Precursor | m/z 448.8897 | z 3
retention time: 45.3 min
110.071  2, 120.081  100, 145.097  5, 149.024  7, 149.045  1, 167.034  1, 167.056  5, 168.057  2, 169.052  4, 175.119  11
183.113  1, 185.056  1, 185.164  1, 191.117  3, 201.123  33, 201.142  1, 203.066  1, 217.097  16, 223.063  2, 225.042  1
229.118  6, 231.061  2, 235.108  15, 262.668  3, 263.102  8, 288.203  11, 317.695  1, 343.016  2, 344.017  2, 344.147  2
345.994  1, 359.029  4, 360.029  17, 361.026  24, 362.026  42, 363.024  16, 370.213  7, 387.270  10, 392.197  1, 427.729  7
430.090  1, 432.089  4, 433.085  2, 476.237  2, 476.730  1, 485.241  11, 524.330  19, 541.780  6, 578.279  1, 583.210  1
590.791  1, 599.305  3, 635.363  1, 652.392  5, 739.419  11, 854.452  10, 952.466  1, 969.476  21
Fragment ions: 110.071 [immonium H] | 120.081 [immonium F] | 175.119 [y1] | 185.056 [internal-DS-H2O] | 201.123 [internal-DI-CO] | 203.066 [internal-DS] | 229.118 [internal-DI] | 231.061 [internal-DD] | 235.108 [a2] | 262.668 [y4++] | 263.102 [b2] | 288.203 [y2] | 344.147 [internal-DID] | 370.213 [y6++] | 387.270 [y3] | 427.729 [y7++] | 476.237 [y8-H2O++] | 476.730 [y8-NH3++] | 485.241 [y8++] | 524.330 [y4] | 541.780 [y9++] | 590.791 [y10-NH3++] | 635.363 [y5-NH3] | 652.392 [y5] | 739.419 [y6] | 854.452 [y7] | 969.476 [y8]
Peptide call: FDIDDSQHVLR, very strong, 99%
Elemental formula: C58H89N17O20
Calculated monoisotopic mass: 1343.6470 Da
Precursor mass error: +0.2 ppm
Backbone bonds with an ion: 9 of 10
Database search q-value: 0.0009
Measured neutral mass: 1343.647 Da
Residues whose order the peaks leave open: F1-D2

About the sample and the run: The sample: organism: Medusavirus; material: purified virus particles; extract: whole virion proteins, tryptic digest; genome: AP018495. Digested with trypsin. Spectra from Q Exactive Plus.